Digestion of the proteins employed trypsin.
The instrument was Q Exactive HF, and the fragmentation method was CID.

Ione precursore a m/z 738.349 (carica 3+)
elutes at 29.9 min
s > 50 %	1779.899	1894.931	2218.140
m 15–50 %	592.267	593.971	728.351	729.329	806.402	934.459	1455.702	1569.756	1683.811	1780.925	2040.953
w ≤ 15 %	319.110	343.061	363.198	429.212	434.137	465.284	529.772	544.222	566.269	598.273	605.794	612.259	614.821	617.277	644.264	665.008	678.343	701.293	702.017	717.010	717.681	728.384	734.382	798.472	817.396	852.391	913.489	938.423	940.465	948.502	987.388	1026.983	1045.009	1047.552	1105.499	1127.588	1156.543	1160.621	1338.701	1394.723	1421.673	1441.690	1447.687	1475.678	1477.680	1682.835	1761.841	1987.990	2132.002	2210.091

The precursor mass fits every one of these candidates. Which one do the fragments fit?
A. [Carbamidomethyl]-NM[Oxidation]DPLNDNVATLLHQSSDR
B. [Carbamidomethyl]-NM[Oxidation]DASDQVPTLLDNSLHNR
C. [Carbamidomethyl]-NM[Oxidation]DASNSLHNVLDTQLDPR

Answer A: [Carbamidomethyl]-NM[Oxidation]DPLNDNVATLLHQSSDR. Looking at matched b and y ions, we get 13 for A, 4 for B and 4 for C.

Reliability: 85%
Peak labels: 592.267 y5; 729.329 y6; 1127.588 y10; 1455.702 y13; 728.351 y13(2+); 1569.756 y14; 1682.835 y15; 1779.899 y16; 593.971 y16(3+); 1894.931 y17; 319.110 b2; 434.137 b3; 644.264 b5; 987.388 b8; 717.010 parent-CH4SO(3+); 465.284 internal TLLH